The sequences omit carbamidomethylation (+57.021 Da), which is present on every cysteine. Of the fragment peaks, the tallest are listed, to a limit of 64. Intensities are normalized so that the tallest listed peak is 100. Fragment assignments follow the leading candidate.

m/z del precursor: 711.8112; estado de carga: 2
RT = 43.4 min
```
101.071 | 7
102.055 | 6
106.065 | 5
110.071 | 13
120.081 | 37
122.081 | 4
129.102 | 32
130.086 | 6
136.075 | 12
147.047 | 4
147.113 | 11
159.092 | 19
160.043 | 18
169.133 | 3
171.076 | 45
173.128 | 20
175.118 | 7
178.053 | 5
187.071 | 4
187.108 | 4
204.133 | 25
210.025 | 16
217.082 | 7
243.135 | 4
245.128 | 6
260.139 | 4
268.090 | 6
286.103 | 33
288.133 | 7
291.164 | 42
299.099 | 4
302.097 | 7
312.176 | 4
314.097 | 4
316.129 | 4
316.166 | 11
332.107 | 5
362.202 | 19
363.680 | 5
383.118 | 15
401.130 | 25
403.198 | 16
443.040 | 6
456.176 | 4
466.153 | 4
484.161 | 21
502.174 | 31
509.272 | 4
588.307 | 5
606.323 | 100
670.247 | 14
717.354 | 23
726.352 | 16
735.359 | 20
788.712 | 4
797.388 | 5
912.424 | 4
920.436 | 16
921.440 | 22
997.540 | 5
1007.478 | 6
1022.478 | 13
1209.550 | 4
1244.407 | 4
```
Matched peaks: 147.11 (y1), 204.13 (y2), 291.16 (y3), 362.20 (y4), 509.27 (y5), 606.32 (y6), 735.36 (y7), 921.44 (y8), 1022.48 (y9), 171.08 (b2), 286.10 (b3), 401.13 (b4), 502.17 (b5), 129.10 (y1-H2O), 130.09 (y1-NH3), 187.11 (y2-NH3), 588.31 (y6-H2O), 717.35 (y7-H2O), 268.09 (b3-H2O), 383.12 (b4-H2O), 484.16 (b5-H2O), 670.25 (b6-H2O), 187.07 (int. AD), 217.08 (int. DT), 245.13 (int. PF), 260.14 (int. TW-CO), 288.13 (int. TW), 302.10 (int. ADD), 314.10 (int. DDT-H2O), 316.13 (int. WE), 316.17 (int. PFA), 332.11 (int. DDT), 403.20 (int. PFAS), 102.06 (immonium E), 120.08 (immonium F), 159.09 (immonium W)
Rank 1: (+27.99)-AADDTWEPFASGK
Chance of being right: 90%
Modified residues: formylation on the N-terminus
Elemental formula: C63H87N15O23
Error: -1.5 ppm
Species: Homo sapiens
Order not fixed by the main ion series: A1-A2

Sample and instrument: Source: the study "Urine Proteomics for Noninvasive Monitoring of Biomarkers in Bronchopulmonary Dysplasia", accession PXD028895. Species of origin: Homo sapiens. Recorded for this sample: material: urine; time: within 72 hours of birth; extract: MStern Blotting tryptic digest. Protein digestion was performed with trypsin. The fragmentation method was HCD, and the measurements were made on Q Exactive.